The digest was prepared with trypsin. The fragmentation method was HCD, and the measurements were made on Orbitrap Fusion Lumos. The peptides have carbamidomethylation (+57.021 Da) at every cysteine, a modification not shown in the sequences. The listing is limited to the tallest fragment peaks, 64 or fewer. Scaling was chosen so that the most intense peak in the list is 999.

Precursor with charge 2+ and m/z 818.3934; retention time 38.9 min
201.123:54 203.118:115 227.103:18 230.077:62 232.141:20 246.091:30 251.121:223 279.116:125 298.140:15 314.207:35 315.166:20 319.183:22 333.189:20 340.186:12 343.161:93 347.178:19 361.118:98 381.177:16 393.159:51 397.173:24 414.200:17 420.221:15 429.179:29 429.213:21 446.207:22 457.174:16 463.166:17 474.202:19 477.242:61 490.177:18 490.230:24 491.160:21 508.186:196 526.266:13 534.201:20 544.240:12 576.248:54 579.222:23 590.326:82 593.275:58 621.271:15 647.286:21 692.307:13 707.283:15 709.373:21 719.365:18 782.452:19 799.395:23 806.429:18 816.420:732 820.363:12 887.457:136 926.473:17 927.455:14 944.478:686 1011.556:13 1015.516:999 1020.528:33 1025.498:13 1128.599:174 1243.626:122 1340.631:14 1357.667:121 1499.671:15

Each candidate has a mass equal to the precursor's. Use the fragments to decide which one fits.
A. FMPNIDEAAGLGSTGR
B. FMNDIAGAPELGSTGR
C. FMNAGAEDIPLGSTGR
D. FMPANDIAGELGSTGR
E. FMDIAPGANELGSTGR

B. b and y ions matched in the spectrum: 7 for A, 19 for B, 9 for C, 8 for D and 8 for E.

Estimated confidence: confident, 99%
Assigned peaks: {"227.103": "int(PE)", "230.077": "int(ND)", "232.141": "y2", "246.091": "int(MN)", "251.121": "a2", "279.116": "b2", "298.140": "int(APE)", "333.189": "y3", "340.186": "int(PEL)", "343.161": "int(NDI)", "361.118": "int(MND)", "393.159": "b3", "414.200": "int(NDIA)", "420.221": "y4", "474.202": "int(MNDI)", "477.242": "y5", "490.177": "b4-18", "491.160": "b4-17", "508.186": "b4", "590.326": "y6", "593.275": "a5", "621.271": "b5", "692.307": "b6", "719.365": "y7", "799.395": "y8-17", "816.420": "y8", "820.363": "b8", "887.457": "y9", "926.473": "y10-18", "927.455": "y10-17", "944.478": "y10", "1015.516": "y11", "1128.599": "y12", "1243.626": "y13", "1340.631": "y14-17", "1357.667": "y14"}